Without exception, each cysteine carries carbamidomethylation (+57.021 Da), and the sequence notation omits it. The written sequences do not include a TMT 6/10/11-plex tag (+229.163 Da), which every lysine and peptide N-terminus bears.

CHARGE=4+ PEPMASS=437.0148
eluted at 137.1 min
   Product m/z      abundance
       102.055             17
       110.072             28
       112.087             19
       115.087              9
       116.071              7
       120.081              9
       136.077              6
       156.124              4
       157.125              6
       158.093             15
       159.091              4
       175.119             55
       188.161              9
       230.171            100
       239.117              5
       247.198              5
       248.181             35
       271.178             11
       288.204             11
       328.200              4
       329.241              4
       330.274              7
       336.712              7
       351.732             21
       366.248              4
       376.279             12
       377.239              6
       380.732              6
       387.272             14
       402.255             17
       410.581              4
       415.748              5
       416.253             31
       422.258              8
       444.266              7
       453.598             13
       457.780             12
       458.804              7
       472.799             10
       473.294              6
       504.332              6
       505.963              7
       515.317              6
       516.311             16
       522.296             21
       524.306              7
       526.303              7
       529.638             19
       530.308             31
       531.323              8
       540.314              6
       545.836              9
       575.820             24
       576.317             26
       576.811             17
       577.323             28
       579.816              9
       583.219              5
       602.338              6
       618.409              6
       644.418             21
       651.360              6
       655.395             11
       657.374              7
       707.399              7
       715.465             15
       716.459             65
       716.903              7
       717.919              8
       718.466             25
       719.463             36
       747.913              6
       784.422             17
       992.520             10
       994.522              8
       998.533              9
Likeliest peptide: KDEIEREVLR
Match confidence: 0.99
Modified residues: only the fixed ones
Chemical formula: C70[13C]8H135N19[15N]2O23
Matched intensity: 39%
From protein: Arginine and glutamate-rich protein 1 (Arglu1, Q3UL36)
Residues: 148-157
Assigned peaks:
- 102.055: immonium E
- 112.087: immonium R-NH3
- 158.093: y1-NH3+
- 175.119: y1+
- 230.171: intact tag
- 271.178: y2-NH3+
- 288.204: y2+
- 328.200: y5-NH3++
- 336.712: y5++
- 351.732: b2++
- 387.272: y3+
- 410.581: b6+++
- 416.253: b3++
- 453.598: b7+++
- 457.780: y7++
- 472.799: b4++
- 516.311: y4+
- 522.296: y8++
- 524.306: b9+++
- 579.816: y9++
- 655.395: y5-NH3+
- 784.422: y6-NH3+

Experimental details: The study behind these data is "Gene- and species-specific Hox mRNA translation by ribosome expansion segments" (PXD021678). Sample origin: Mus musculus. The study asks how a stem-loop in the 5' UTR of mouse Hoxa9 mRNA recruits ribosomes through rRNA expansion segment ES9S. RNA-protein complexes were pulled down with 4xS1m-aptamer fusion RNAs (Hoxa9 elements P3 and P4 in C3H/10T1/2 cell lysate; Hoxa9 IRES180 and an unrelated viral IRES in E11.5 embryo lysate) against an aptamer-only control, and quantified by TMT 6plex. Sample details: strain: C3H/10T1/2; material: cell lysate; extract: 4xS1m aptamer RNA pulldown, RNase A eluate. Digestion was done with trypsin. Mass spectrometer LTQ Orbitrap Elite, fragmentation HCD.